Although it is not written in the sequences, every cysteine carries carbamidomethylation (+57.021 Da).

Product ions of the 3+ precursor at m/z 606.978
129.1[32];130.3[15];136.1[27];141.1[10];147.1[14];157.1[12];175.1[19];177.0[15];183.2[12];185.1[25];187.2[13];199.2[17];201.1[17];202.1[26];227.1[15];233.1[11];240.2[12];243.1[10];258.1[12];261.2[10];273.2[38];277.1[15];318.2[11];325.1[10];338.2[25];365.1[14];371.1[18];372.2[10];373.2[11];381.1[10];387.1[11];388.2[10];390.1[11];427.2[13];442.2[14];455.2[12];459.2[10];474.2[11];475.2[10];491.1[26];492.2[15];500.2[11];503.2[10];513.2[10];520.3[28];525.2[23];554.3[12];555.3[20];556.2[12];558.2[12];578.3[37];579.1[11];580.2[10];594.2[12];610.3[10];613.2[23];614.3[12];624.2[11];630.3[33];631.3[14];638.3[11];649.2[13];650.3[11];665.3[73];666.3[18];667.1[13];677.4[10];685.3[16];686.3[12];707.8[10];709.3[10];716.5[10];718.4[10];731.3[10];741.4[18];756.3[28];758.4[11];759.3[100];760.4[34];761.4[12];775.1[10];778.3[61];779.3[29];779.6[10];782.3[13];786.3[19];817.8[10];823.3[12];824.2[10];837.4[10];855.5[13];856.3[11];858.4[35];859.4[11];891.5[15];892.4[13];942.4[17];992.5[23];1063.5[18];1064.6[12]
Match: NSALPAMAATLLSSGVCR (secure)
Modifications: only the fixed ones
Calculated mass: 1817.9128 Da
Matched intensity: 29%
Bond coverage: 12 of 17
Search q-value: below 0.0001
Protein: UDP-N-acetylglucosamine 1-carboxyvinyltransferase (murA, Q10ZM1)
Measured neutral mass: 1817.912 Da
Peak assignments: 665.3: y6, 778.3: y7, 273.2: b3, 578.3: y5, 779.3: y7 isotope, 756.3: b8, 491.1: y4, 202.1: b2, 992.5: y9, 175.1: y1, 1063.5: y10, 666.3: y6 isotope, 685.3: b7, 891.5: y8, 554.3: b6, 157.1: y1-H2O, 1064.6: y10 isotope, 474.2: y4-NH3, 318.2: y2-NH3, 579.1: y5 isotope

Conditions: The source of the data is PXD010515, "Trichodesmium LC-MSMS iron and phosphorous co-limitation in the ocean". Organism of origin: Trichodesmium erythraeum IMS101. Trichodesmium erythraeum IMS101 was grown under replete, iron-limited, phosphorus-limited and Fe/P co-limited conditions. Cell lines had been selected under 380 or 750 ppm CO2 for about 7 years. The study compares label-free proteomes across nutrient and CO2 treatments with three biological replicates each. Experimental condition: strain: IMS101. Proteolysis was carried out with trypsin. Acquired on Orbitrap Fusion. Fragment m/z values are accurate only to about 0.5.